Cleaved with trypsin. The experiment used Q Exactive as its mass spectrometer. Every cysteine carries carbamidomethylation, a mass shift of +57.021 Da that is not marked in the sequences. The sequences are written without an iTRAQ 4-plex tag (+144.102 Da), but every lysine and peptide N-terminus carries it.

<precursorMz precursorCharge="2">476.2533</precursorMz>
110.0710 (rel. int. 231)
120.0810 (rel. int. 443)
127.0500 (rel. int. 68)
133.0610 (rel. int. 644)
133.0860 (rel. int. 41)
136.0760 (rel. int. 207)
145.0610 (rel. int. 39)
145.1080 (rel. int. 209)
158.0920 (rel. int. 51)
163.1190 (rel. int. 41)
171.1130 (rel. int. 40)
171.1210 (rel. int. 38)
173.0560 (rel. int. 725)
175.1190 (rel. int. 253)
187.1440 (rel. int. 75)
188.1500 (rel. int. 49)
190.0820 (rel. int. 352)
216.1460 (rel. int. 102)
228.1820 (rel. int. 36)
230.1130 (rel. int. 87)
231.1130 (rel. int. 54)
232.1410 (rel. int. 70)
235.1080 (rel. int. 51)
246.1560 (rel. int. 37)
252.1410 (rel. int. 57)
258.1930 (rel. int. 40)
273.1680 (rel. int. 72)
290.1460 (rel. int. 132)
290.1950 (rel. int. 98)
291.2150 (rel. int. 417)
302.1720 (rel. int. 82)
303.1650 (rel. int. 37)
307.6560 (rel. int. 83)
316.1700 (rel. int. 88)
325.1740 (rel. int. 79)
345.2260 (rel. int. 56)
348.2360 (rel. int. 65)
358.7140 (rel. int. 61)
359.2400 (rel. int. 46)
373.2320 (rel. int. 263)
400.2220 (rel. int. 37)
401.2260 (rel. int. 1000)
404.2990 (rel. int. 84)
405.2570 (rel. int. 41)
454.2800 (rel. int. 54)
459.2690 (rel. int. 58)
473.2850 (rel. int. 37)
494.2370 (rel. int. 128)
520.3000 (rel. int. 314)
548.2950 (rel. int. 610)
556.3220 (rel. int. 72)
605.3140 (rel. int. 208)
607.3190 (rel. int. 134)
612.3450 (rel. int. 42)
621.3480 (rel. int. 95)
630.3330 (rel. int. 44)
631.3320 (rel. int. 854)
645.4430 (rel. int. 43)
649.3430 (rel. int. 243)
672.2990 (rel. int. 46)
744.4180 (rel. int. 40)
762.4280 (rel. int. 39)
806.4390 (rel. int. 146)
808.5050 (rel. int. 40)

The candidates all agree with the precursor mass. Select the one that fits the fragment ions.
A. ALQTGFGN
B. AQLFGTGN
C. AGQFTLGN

It is C, AGQFTLGN.

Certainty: 0.99
Annotated peaks: immonium F 120.0810, y1+ 133.0610, cleaved tag 145.1080, int LG 171.1130, y2-NH3+ 173.0560, a1+ 188.1500, y2+ 190.0820, b1+ 216.1460, b2+ 273.1680, y3+ 303.1650, a3+ 373.2320, b3+ 401.2260, a4+ 520.3000, b4+ 548.2950, a5+ 621.3480, b5-H2O+ 631.3320, b5+ 649.3430, b6-H2O+ 744.4180, b6+ 762.4280